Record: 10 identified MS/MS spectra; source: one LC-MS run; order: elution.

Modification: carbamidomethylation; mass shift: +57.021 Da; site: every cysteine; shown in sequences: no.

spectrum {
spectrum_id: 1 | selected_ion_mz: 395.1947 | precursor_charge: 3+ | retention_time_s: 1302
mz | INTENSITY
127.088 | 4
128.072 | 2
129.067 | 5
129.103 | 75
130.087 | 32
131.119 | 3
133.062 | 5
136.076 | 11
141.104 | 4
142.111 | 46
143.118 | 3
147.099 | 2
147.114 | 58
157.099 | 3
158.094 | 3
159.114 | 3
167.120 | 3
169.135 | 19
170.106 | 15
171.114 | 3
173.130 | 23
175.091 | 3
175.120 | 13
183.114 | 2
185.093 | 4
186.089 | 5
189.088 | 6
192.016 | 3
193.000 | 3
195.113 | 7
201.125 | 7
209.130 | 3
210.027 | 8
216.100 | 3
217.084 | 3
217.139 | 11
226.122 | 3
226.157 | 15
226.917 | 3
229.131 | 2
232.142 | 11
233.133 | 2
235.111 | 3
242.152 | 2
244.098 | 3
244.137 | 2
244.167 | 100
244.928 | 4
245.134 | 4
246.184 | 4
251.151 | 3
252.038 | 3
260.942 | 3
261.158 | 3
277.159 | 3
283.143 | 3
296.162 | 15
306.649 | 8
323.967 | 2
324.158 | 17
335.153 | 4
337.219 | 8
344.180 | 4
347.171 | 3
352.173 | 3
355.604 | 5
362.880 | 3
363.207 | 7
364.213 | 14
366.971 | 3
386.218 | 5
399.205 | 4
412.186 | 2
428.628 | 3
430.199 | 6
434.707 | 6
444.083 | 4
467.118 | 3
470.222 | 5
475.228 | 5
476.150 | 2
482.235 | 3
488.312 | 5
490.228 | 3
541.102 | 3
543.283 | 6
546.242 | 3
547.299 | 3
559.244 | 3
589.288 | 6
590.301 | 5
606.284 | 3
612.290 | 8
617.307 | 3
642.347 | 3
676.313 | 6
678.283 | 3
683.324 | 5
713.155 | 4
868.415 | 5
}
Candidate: IMAGGAAHQDGR [0.90]
Backbone bonds with an ion: 8 of 11
Observed mass: 1182.562 Da
Identified fragments: 158.094 y1-NH3; 175.120 y1; 217.139 a2; 232.142 y2; 245.134 b2; 306.649 y5 2+; 347.171 y3; 434.707 y9 2+; 470.222 y10 2+; 475.228 y4; 612.290 y5; 683.324 y6; 868.415 y9

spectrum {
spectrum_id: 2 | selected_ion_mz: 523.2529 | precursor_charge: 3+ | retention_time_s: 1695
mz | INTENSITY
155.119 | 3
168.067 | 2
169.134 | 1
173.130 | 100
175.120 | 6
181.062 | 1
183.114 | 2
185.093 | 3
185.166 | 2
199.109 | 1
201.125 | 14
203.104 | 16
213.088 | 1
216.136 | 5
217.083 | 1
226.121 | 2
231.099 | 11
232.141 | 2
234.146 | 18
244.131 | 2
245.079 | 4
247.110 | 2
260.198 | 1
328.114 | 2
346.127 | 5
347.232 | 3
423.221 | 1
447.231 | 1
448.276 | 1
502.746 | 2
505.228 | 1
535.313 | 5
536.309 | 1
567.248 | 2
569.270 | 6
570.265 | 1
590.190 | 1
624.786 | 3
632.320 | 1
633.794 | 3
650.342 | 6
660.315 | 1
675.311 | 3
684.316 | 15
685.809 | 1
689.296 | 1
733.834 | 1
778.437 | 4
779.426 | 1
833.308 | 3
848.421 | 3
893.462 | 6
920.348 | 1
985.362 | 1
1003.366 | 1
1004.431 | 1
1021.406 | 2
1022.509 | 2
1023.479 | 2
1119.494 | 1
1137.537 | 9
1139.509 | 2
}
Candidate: TVTEDEDKDSTLSK [0.99]
Backbone bonds with an ion: 11 of 13
Observed mass: 1566.737 Da
Identified fragments: 173.130 a2; 183.114 b2-H2O; 201.125 b2; 203.104 int. TE-CO; 213.088 int. TE-H2O; 216.136 y2-H2O; 217.083 int. ED-CO; 231.099 int. TE; 234.146 y2; 244.131 int. DK; 245.079 int. ED; 328.114 int. TED-H2O; 346.127 int. TED; 347.232 y3; 447.231 y8 2+; 448.276 y4; 535.313 y5; 569.270 y10 2+; 624.786 y11-H2O 2+; 633.794 y11 2+; 650.342 y6; 675.311 y12-H2O 2+; 684.316 y12 2+; 778.437 y7; 893.462 y8; 1022.509 y9; 1137.537 y10

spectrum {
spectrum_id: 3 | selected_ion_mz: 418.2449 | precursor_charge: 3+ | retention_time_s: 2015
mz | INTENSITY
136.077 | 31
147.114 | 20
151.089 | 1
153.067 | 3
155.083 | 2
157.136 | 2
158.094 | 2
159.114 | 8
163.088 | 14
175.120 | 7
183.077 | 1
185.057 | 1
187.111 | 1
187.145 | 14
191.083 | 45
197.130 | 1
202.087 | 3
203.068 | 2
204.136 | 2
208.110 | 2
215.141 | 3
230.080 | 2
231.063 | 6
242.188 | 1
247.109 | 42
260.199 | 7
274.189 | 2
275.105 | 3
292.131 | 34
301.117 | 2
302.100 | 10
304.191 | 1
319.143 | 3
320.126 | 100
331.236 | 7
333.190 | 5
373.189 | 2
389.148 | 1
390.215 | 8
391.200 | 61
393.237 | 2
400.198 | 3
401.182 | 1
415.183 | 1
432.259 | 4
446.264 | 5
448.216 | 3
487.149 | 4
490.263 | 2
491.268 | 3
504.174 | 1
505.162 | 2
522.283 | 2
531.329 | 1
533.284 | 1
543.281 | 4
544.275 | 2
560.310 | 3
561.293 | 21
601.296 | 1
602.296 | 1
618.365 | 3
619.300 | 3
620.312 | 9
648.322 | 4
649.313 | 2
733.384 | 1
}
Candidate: VRHEISVVGTR [0.90]
Backbone bonds with an ion: 7 of 10
Observed mass: 1251.713 Da
Identified fragments: 158.094 y1-NH3; 175.120 y1; 333.190 y3; 393.237 b3; 432.259 y4; 522.283 b4; 531.329 y5; 618.365 y6

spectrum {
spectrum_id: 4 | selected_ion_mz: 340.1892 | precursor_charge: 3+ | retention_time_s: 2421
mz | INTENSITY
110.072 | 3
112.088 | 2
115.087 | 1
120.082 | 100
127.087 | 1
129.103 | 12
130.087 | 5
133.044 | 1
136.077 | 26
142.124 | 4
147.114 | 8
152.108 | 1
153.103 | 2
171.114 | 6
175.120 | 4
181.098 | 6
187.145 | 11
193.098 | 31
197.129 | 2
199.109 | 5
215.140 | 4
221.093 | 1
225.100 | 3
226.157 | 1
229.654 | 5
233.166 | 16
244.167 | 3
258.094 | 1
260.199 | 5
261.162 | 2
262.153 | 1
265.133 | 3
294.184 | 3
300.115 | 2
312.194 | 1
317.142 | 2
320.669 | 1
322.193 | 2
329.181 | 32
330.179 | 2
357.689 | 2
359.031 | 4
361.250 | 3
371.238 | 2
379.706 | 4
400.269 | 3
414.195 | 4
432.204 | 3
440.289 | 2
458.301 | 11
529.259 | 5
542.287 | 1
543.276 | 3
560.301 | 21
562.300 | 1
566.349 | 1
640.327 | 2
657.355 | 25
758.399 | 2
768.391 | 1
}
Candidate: FITPCRPK [0.99]
Backbone bonds with an ion: 6 of 7
Observed mass: 1017.546 Da
Identified fragments: 112.088 Imm-R-NH3; 120.082 Imm-F; 129.103 y1-H2O; 130.087 y1-NH3; 133.044 Imm-C(cam); 147.114 y1; 171.114 int. TP-CO; 181.098 int. TP-H2O; 187.145 int. IT-CO; 197.129 int. IT-H2O; 199.109 int. TP; 215.140 int. IT; 226.157 y2-H2O; 233.166 a2; 244.167 y2; 258.094 int. PC; 261.162 b2; 294.184 int. ITP-H2O; 312.194 int. ITP; 317.142 int. CR; 320.669 y5-NH3 2+; 329.181 y5 2+; 379.706 y6 2+; 400.269 y3; 414.195 int. PCR; 542.287 y4-H2O; 543.276 y4-NH3; 560.301 y4; 640.327 y5-NH3; 657.355 y5; 758.399 y6

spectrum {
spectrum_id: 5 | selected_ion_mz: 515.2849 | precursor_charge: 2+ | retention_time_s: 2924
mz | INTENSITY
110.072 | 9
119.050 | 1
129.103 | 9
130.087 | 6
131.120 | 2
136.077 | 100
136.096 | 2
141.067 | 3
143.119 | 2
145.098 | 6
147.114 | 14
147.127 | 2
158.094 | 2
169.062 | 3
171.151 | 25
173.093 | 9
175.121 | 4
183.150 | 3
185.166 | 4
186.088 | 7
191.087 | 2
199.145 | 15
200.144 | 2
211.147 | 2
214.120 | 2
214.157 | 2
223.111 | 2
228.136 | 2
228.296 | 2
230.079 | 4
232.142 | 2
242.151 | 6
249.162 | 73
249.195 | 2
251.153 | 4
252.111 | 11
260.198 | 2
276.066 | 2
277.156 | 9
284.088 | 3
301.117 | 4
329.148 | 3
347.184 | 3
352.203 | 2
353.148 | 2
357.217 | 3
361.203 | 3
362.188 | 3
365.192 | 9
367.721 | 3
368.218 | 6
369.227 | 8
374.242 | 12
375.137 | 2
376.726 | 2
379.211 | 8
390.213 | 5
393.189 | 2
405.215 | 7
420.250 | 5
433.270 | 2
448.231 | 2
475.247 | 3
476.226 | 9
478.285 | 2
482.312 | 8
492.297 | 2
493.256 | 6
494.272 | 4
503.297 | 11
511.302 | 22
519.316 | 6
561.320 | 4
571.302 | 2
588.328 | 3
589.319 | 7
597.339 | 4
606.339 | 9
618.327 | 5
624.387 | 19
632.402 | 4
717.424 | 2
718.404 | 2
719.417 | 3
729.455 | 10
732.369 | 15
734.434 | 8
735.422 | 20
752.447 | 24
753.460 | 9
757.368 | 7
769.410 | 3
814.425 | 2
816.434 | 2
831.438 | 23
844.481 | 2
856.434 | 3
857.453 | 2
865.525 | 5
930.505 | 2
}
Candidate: ANDPIVSSVK [0.90]
Backbone bonds with an ion: 6 of 9
Observed mass: 1028.555 Da
Identified fragments: 129.103 y1-H2O; 130.087 y1-NH3; 147.114 y1; 158.094 a2; 169.062 b2-NH3; 186.088 b2; 284.088 b3-NH3; 301.117 b3; 420.250 y4; 519.316 y5; 632.402 y6; 729.455 y7; 844.481 y8
Another precursor seems to contribute: TAVCDIPPR (2+, m/z 514.77): 173.093 b2; 175.121 y1; 369.227 y3; 482.312 y4; 597.339 y5; 757.368 y6; 856.434 y7

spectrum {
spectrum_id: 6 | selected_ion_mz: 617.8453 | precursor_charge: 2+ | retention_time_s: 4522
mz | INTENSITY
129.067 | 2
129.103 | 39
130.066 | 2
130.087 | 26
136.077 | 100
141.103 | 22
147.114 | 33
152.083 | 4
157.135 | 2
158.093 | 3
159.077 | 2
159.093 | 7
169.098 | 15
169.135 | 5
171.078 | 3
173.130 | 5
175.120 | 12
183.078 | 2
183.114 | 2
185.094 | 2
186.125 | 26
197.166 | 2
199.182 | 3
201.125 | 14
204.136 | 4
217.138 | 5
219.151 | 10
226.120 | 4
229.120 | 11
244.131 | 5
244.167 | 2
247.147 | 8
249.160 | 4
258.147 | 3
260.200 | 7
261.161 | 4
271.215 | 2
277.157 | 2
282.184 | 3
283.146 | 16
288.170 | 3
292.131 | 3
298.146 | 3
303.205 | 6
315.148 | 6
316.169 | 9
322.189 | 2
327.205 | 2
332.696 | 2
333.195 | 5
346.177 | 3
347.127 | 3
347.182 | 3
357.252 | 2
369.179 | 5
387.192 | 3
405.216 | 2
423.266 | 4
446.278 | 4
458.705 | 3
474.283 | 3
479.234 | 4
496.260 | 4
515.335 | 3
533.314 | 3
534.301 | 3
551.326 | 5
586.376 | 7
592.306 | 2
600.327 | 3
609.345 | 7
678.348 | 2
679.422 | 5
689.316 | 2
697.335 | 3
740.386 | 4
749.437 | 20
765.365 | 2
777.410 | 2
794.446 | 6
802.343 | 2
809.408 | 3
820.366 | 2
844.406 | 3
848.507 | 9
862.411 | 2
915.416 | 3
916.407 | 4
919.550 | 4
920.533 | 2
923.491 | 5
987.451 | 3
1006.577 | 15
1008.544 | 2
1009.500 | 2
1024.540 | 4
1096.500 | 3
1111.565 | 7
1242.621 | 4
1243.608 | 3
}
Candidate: VESAVYALQVR [0.99]
Backbone bonds with an ion: 7 of 10
Observed mass: 1233.676 Da
Identified fragments: 136.077 Imm-Y; 158.093 y1-NH3; 175.120 y1; 201.125 a2; 229.120 b2; 258.147 int. SAV; 298.146 b3-H2O; 369.179 b4-H2O; 387.192 b4; 405.216 int. AVYA; 515.335 y4; 586.376 y5; 749.437 y6; 848.507 y7; 919.550 y8; 1006.577 y9

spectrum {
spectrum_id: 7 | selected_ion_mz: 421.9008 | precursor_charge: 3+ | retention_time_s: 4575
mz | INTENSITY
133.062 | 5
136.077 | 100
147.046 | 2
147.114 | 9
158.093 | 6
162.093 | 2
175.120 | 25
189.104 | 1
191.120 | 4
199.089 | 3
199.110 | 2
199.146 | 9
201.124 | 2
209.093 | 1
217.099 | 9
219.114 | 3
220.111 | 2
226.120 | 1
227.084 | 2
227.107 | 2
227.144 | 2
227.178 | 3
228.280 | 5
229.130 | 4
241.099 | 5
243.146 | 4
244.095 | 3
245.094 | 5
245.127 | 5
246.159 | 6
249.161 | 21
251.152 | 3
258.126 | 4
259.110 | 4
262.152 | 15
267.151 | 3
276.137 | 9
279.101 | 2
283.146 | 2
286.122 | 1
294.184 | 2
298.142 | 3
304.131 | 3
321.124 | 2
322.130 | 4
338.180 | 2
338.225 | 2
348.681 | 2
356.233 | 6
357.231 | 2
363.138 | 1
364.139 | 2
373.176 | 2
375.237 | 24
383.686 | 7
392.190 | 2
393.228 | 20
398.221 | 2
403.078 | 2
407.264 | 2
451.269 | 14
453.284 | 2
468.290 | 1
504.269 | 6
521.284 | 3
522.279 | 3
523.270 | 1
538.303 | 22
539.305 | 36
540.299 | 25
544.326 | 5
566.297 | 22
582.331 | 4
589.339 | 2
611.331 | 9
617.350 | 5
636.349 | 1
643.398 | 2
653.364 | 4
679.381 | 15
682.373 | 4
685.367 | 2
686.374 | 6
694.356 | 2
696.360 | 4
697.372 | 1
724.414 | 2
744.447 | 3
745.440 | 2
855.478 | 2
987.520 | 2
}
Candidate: NKLPEAAFFAR [0.99]
Backbone bonds with an ion: 9 of 10
Observed mass: 1262.681 Da
Identified fragments: 158.093 y1-NH3; 175.120 y1; 226.120 b2-NH3; 227.144 b4 2+; 229.130 y2-NH3; 243.146 b2; 246.159 y2; 298.142 int. PEA; 338.225 b3-H2O; 356.233 b3; 393.228 y3; 453.284 b4; 523.270 y4-NH3; 540.299 y4; 582.331 b5; 611.331 y5; 636.349 b6-NH3; 653.364 b6; 682.373 y6; 724.414 b7

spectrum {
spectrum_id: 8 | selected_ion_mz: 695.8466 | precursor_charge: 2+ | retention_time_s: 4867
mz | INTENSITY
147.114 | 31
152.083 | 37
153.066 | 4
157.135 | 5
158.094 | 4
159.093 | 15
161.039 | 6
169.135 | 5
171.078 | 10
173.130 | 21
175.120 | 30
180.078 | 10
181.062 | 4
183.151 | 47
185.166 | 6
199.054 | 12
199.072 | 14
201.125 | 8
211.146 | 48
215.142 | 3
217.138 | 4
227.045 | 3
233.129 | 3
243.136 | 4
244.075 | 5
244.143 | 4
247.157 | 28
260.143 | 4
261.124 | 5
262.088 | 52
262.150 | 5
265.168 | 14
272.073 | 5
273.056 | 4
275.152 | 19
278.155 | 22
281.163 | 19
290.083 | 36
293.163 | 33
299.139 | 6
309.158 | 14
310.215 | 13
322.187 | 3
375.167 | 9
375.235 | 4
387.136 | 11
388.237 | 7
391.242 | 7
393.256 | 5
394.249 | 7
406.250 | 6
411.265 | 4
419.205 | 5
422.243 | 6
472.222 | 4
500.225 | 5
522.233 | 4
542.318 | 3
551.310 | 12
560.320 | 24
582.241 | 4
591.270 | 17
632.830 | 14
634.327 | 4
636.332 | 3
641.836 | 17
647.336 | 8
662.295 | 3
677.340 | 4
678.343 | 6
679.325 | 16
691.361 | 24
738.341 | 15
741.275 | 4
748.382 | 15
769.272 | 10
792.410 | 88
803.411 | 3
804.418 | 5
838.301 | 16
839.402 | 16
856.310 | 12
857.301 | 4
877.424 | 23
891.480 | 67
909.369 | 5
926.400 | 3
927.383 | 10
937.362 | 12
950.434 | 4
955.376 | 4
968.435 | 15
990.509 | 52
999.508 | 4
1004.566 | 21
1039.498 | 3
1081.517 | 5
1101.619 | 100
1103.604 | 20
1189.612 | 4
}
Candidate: CEPLVTMGQLSR [0.99]
Backbone bonds with an ion: 9 of 11
Observed mass: 1389.679 Da
Identified fragments: 158.094 y1-NH3; 175.120 y1; 244.143 y2-H2O; 262.088 a2; 262.150 y2; 272.073 b2-H2O; 290.083 b2; 310.215 int. PLV; 375.235 y3; 387.136 b3; 411.265 int. PLVT; 500.225 b4; 551.310 y10 2+; 560.320 y5; 691.361 y6; 792.410 y7; 891.480 y8; 1004.566 y9; 1101.619 y10

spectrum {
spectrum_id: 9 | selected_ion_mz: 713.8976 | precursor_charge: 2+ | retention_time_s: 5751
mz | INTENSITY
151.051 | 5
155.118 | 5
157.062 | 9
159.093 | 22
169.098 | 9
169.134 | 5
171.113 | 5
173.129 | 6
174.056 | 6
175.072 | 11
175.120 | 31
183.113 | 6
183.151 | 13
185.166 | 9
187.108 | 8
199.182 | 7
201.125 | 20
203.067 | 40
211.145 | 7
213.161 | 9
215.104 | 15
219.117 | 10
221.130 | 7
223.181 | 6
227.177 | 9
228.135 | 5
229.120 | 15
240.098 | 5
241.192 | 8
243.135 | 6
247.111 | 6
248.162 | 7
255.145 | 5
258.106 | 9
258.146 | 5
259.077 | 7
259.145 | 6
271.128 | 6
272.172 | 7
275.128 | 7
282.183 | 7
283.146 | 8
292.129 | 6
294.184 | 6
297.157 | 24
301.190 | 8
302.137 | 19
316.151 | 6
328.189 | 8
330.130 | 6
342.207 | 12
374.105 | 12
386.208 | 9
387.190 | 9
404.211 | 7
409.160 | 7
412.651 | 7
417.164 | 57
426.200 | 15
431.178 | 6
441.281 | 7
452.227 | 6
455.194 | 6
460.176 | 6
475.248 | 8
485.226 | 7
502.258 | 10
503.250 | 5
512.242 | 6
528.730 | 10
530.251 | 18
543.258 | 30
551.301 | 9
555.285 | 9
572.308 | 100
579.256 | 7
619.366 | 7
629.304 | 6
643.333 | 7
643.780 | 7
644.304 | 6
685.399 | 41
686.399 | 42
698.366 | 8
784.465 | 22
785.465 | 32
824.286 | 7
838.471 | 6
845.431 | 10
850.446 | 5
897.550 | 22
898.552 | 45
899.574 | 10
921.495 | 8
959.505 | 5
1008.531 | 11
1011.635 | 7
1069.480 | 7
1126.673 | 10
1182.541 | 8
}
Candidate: SDVDILVLPAQEK [0.99]
Backbone bonds with an ion: 9 of 12
Observed mass: 1425.781 Da
Identified fragments: 175.072 a2; 203.067 b2; 258.146 y2-H2O; 282.183 int. LPA; 297.157 int. PAQ; 302.137 b3; 328.189 int. VDI; 330.130 int. DVD; 342.207 int. DIL; 386.208 y3-H2O; 387.190 y3-NH3; 404.211 y3; 417.164 b4; 426.200 int. PAQE; 475.248 y4; 502.258 a5; 512.242 b5-H2O; 530.251 b5; 555.285 y5-NH3; 572.308 y5; 643.333 b6; 685.399 y6; 784.465 y7; 897.550 y8

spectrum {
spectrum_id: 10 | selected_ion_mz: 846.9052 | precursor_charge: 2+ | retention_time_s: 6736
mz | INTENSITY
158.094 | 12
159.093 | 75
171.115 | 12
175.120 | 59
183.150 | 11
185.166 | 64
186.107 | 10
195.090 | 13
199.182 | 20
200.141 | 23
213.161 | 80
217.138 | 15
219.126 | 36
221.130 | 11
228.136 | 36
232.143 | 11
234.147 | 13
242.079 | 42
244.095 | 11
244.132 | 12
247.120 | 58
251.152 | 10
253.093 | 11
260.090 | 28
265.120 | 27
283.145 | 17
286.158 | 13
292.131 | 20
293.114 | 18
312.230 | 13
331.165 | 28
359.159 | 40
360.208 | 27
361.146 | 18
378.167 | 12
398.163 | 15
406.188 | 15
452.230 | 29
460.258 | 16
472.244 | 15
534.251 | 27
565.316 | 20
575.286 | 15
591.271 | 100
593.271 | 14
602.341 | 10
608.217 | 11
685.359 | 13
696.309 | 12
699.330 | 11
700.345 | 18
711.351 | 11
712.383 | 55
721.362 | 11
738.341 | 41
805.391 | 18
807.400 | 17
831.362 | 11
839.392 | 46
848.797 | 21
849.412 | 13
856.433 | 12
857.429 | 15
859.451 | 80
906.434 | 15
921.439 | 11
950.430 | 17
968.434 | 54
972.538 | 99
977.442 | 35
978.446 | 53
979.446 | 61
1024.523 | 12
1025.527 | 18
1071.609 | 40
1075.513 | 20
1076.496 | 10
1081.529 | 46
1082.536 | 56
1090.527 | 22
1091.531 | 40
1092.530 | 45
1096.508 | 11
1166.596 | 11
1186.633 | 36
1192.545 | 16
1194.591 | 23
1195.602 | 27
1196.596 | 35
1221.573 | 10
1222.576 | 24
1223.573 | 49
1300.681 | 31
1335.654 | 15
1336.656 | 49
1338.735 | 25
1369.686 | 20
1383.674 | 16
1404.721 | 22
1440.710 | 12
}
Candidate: DSGVLMLGDMVDEVGR [0.90]
Backbone bonds with an ion: 10 of 15
Observed mass: 1691.796 Da
Identified fragments: 158.094 y1-NH3; 175.120 y1; 232.143 y2; 242.079 b3-H2O; 260.090 b3; 331.165 a4; 359.159 b4; 460.258 y4; 472.244 b5; 575.286 y5; 805.391 y7; 977.442 y9; 1090.527 y10; 1221.573 y11

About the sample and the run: Taxonomy: Bombyx mori. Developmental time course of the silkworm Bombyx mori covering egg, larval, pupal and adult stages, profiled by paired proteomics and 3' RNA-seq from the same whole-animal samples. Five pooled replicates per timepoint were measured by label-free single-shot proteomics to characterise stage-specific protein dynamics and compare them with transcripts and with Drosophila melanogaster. Recorded for this sample: material: whole animal; time: egg, freshly laid (white); stage: egg. The enzyme used for digestion was trypsin. The mass spectrometer used was Orbitrap Exploris 480, with HCD as the fragmentation method.